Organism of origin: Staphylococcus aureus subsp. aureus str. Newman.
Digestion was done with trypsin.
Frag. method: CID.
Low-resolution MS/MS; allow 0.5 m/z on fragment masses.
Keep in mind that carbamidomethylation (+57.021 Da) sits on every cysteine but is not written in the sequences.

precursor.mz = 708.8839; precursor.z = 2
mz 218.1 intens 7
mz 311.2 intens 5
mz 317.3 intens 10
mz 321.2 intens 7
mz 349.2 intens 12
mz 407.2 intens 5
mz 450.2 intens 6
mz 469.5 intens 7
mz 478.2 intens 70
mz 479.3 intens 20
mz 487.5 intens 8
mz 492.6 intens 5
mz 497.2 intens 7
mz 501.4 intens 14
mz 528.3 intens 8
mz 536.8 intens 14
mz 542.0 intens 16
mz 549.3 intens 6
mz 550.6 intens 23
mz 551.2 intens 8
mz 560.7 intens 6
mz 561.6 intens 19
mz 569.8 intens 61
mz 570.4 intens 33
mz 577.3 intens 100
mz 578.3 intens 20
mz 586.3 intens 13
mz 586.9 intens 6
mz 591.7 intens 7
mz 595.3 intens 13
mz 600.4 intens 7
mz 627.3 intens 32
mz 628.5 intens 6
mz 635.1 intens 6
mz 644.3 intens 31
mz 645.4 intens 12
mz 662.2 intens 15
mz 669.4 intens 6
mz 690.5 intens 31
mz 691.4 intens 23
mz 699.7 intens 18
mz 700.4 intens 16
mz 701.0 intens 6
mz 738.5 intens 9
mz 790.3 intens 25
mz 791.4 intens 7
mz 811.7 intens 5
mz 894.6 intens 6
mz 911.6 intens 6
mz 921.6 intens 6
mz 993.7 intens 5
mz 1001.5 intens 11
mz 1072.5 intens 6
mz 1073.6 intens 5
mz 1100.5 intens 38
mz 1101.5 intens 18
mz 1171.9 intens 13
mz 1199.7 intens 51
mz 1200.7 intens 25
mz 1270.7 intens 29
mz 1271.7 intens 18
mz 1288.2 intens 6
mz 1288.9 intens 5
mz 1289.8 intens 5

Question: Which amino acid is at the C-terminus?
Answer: It is lysine (K).

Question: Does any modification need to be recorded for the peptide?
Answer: Negative.

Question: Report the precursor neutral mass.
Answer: Result 1415.753 Da; calc: (m/z − 1.00728) × 2.

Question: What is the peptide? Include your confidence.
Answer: YDQVRQPNVVAK
Confidence: very strong, 99%

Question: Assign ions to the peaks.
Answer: y2 (218.1); y3 (317.3); y6 (627.3); y8 (911.6); y10++ (569.8); b3 (407.2); b5 (662.2); b6 (790.3); b8 (1001.5); b8++ (501.4); b9 (1100.5); b10 (1199.7); b11 (1270.7); y7-NH3 (738.5); y8-NH3 (894.6); y9-NH3 (993.7); b5-H2O (644.3); a4 (478.2); a9 (1072.5); parent-H2O++ (699.7); b6 isotope (791.4); b9 isotope (1101.5); b10 isotope (1200.7); b11 isotope (1271.7)

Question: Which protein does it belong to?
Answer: Alkaline shock response membrane anchor protein AmaP (NWMN_2088, A0A0H3K9V4), residues 106 to 117.

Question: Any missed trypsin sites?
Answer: Missed after R5; count 1.

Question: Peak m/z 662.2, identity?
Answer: Assignment for m/z 662.2: b5, i.e. the first 5 residues (YDQVR), charge 1+.

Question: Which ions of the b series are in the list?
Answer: b3, b5, b6, b8, b9, b10 and b11.